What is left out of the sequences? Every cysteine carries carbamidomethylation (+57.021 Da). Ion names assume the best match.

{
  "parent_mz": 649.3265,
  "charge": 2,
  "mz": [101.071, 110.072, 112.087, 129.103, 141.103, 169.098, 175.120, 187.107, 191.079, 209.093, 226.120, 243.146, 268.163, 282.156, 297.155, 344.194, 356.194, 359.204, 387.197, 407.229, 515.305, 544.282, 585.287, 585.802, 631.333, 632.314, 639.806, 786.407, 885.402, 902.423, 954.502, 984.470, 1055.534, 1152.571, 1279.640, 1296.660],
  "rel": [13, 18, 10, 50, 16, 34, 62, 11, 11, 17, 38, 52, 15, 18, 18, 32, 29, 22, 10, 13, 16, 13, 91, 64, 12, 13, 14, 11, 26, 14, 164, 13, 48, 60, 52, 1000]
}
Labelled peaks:
- a2, 101.071
- immonium R-NH3, 112.087
- y1, 175.120
- b3, 226.120
- b4, 297.155
- y3, 359.204
- y6++, 387.197
- y4, 515.305
- y7-NH3, 885.402
- y7, 902.423
- y8-NH3, 984.470
- y10-NH3, 1152.571
Likeliest peptide: GAPAVEEERPSR, probable, 90%
Mods: none
Theoretical neutral mass: 1296.6422 Da
Mass error: -2.9 ppm
Share of listed intensity explained: 14%
Cleavages seen: 7 of 11
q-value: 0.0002
Protein match: RNA helicase (cshA, A0ABY3Z3Z7)
Protein positions: 403-414
Species: Streptomyces rimosus
Observed mass: 1296.638 Da

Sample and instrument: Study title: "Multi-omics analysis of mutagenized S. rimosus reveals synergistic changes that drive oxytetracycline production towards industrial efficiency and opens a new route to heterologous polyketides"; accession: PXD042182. Origin (species): Streptomyces rimosus subsp. rimosus. The sample: material: cells. Proteins were cut into peptides with trypsin. Instrument of acquisition: Q Exactive HF. The software merged each recognised isotope cluster into one peak at charge 1.